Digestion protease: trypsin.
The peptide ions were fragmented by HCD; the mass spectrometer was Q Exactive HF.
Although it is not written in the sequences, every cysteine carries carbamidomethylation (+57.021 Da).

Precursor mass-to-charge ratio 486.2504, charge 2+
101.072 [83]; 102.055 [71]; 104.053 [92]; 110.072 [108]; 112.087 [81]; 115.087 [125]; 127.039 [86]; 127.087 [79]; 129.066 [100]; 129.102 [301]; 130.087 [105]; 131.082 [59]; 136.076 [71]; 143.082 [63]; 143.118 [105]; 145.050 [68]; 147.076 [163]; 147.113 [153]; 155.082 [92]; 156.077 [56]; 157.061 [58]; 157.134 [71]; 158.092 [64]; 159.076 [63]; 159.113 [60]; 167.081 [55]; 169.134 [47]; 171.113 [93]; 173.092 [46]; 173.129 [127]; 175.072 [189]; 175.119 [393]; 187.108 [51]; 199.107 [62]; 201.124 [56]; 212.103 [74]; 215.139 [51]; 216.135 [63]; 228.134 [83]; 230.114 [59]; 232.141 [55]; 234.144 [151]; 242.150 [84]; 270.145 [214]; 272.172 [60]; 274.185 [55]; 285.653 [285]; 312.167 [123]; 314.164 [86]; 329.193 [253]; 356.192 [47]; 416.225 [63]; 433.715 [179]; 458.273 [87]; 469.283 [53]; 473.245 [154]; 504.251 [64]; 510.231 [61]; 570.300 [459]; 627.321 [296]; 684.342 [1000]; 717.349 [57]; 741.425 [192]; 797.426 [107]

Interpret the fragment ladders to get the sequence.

The neutral mass is 970.486 Da for the 2+ precursor at m/z 486.2504.

Reading from the C-terminal end, the y series starts at water plus a proton (19.018):
y1 175.119: +156.101 = R
y2 232.141: +57.022 = G
y3 329.193: +97.052 = P
y4 416.225: +87.032 = S
y5 473.245: +57.020 = G
y6 570.300: +97.055 = P
y7 627.321: +57.021 = G
y8 684.342: +57.021 = G
y9 797.426: +113.084 = L/I
From the final y ion to the full peptide (MH+): 174.07 = possibly S + S

The steps fix <gap 174.07>LGGPGSPGR, where a mass stands for residues that they leave open. Leu and Ile weigh the same, so both are written L.

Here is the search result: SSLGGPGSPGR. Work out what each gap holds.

174.07: SS, 174.064 by calculation
Whole peptide: calculated 970.483 Da, measured 970.486.

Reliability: firm
Ion assignments: 175.119 is y1; 232.141 is y2; 329.193 is y3; 416.225 is y4; 473.245 is y5; 570.300 is y6; 285.653 is y6^2+; 627.321 is y7; 314.164 is y7^2+; 684.342 is y8; 797.426 is y9; 175.072 is b2; 158.092 is y1-NH3; 312.167 is y3-NH3; 157.061 is b2-H2O; 270.145 is b3-H2O; 147.076 is a2; 127.087 is int(GP-CO); 143.118 is int(LG-CO); 155.082 is int(GP); 171.113 is int(LG); 173.129 is int(SL-CO); 201.124 is int(SL); 212.103 is int(GGP); 228.134 is int(LGG); 112.087 is imm R-NH3